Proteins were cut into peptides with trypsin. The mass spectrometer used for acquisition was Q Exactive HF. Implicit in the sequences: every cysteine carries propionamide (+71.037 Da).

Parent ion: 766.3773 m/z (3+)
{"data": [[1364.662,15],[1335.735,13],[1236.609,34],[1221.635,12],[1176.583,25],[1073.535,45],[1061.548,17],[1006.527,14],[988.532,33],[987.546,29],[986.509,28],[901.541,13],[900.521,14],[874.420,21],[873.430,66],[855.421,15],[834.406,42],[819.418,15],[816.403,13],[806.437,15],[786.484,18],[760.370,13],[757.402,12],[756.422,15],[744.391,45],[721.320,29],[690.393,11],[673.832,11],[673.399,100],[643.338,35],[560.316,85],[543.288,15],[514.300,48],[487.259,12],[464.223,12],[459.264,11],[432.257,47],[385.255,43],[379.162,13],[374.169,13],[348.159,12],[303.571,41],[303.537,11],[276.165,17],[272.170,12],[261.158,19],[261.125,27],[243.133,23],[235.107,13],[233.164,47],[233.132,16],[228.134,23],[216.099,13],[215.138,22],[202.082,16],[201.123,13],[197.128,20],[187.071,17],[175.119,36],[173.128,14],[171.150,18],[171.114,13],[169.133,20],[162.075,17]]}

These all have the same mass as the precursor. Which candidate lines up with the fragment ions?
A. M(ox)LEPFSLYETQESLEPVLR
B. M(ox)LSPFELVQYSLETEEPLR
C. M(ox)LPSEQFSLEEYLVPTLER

B

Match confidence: highly likely, 90%
Peaks accounted for: 175.119 = y1; 197.128 = b2-CH4SO; 233.132 = a2; 261.125 = b2; 348.159 = b3; 374.169 = int. PFE; 379.162 = int. QYS; 385.255 = y3; 514.300 = y4; 643.338 = y5; 673.832 = y11-H2O^2; 721.320 = b6; 744.391 = y6; 760.370 = precursor-H2O^3; 816.403 = b7-H2O; 834.406 = b7; 855.421 = y7-H2O; 873.430 = y7; 986.509 = y8; 1061.548 = b9; 1073.535 = y9; 1236.609 = y10; 1364.662 = y11